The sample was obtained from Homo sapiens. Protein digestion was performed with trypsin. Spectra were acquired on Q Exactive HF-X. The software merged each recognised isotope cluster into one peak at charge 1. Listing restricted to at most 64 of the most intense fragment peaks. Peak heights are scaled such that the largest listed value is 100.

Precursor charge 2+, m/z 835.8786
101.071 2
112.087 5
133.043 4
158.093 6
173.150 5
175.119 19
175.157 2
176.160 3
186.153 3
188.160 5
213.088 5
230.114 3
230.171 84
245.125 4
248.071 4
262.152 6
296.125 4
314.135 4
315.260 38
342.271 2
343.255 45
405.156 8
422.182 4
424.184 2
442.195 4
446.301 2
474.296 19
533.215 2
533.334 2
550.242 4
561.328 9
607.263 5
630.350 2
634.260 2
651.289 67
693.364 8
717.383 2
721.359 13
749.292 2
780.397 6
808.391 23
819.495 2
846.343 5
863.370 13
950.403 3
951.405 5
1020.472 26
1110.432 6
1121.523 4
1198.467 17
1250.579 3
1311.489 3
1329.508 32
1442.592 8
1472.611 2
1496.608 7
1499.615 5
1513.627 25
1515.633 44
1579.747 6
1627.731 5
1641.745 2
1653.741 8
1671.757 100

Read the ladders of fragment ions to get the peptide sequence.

The precursor sits at m/z 835.8786 with charge 2+, so the neutral mass is 1669.743 Da.

y ions in order from the C-terminus, measured from water plus a proton (19.018):
y1 175.119: +156.101 = R
y2 262.152: +87.033 = S
y3 422.182: +160.030 = C(+57.02)
y4 550.242: +128.060 = Q
y5 651.289: +101.047 = T
y7 863.370: +212.081 = a gap that could be D + P
y8 950.403: +87.033 = S
y9 1110.432: +160.029 = C(+57.02)
Difference between MH+ and the last y ion: 560.32 = a gap, not read here

Here is the b series, read from the N-terminus and starting from a proton (1.007):
b1 343.255: +342.248 = L/I with the terminal +229.16
b2 474.296: +131.041 = M
b3 561.328: +87.032 = S
b4 721.359: +160.031 = C(+57.02)
b5 808.391: +87.032 = S
b7 1020.472: +212.081 = a gap that could be D + P
b8 1121.523: +101.051 = T

Together the steps give [+229.1629]-LMSC[+57.0215]S{212.081}TQC[+57.0215]SR, with each open stretch written as its mass. Read L as L or I.

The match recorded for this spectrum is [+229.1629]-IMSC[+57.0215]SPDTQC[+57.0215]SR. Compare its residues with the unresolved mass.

PD accounts for the 212.081 gap (calc. 212.080).
The whole peptide comes to 1669.743 Da, against 1669.743 measured.

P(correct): 99%
Peak annotations:
tag ion	230.171
y(5)	651.289
b(1)	343.255
a(1)	315.260
b(7)	1020.472
b(5)	808.391
y(1)	175.119
b(2)	474.296
b(4)	721.359
y(7)	863.370
b(3)	561.328
y(3)-NH3	405.156
a(4)	693.364
a(5)	780.397
y(9)	1110.432
y(2)	262.152
y(1)-NH3	158.093
y(7)-NH3	846.343
imm(R-NH3)	112.087
PD internal	213.088
imm(C(cam))	133.043
y(2)-NH3	245.125
y(3)	422.182
b(8)	1121.523
PDT-H2O internal	296.125
PDT internal	314.135
SC[+57.0215] internal	248.071
y(4)	550.242
PDTQ internal	442.195
TQ internal	230.114
y(8)	950.403
y(11)-NH3	1311.489
a(2)	446.301
a(3)	533.334
y(5)-NH3	634.260
imm(Q)	101.071
y(6)-NH3	749.292
y(4)-NH3	533.215